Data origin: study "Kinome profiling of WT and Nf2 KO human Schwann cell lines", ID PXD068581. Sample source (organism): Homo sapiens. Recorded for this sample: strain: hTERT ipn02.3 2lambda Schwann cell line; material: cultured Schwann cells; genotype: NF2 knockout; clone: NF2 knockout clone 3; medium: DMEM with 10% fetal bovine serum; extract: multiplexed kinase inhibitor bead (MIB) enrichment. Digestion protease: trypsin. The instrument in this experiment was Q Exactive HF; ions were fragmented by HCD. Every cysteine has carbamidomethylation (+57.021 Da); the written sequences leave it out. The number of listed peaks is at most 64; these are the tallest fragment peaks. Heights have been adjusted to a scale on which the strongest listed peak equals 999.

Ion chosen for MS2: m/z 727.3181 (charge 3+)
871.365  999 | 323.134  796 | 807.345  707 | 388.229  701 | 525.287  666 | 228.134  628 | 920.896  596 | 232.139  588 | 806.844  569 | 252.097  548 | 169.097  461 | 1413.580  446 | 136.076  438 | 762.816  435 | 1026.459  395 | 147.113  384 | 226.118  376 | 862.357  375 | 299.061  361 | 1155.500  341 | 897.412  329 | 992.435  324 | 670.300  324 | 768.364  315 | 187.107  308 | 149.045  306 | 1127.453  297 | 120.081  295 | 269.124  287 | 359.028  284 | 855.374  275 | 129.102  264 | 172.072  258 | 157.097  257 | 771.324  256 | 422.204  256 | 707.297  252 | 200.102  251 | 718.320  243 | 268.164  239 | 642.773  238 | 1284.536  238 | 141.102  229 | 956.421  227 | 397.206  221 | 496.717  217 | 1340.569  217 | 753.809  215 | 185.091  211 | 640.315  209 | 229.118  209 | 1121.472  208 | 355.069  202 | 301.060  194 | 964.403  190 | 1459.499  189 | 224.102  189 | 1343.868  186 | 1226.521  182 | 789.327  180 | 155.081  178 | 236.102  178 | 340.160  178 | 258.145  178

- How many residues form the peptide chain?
  Length: 20 residues.

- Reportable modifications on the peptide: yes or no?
  Negative.

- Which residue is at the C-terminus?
  Arginine (R)

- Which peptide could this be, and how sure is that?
  NGPAVEAQEEEEEQDHGVGR [very high]

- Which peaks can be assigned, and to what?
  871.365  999 y15^2 | 323.134  796 b4-17 | 807.345  707 y14^2 13C | 388.229  701 y4 | 525.287  666 y5 | 228.134  628 ? | 920.896  596 y16^2 | 232.139  588 y2 | 806.844  569 y14^2 | 252.097  548 b3-17 | 169.097  461 int(PA) | 1413.580  446 y12 | 136.076  438 ? | 762.816  435 y13-17^2 | 1026.459  395 y9 | 147.113  384 ? | 226.118  376 int(GPA) | 862.357  375 y15-18^2 | 299.061  361 ? | 1155.500  341 y10 | 897.412  329 y8 | 992.435  324 ? | 670.300  324 y18^3 | 768.364  315 y7 | 187.107  308 ? | 149.045  306 ? | 1127.453  297 ? | 120.081  295 ? | 269.124  287 b3 | 359.028  284 ? | 855.374  275 ? | 129.102  264 int(GV-28) | 172.072  258 b2 | 157.097  257 int(GV) | 771.324  256 y13^2 | 422.204  256 b5-17 | 707.297  252 y12^2 | 200.102  251 int(AQ) | 718.320  243 ? | 268.164  239 int(PAV) | 642.773  238 y11^2 | 1284.536  238 y11 | 141.102  229 int(PA-28) | 956.421  227 y17^2 | 397.206  221 int(PAVE) | 496.717  217 ? | 1340.569  217 ? | 753.809  215 ? | 185.091  211 ? | 640.315  209 y6 | 229.118  209 int(VE) | 1121.472  208 ? | 355.069  202 ? | 301.060  194 ? | 964.403  190 ? | 1459.499  189 ? | 224.102  189 ? | 1343.868  186 ? | 1226.521  182 ? | 789.327  180 ? | 155.081  178 int(GP) | 236.102  178 ? | 340.160  178 b4 | 258.145  178 ?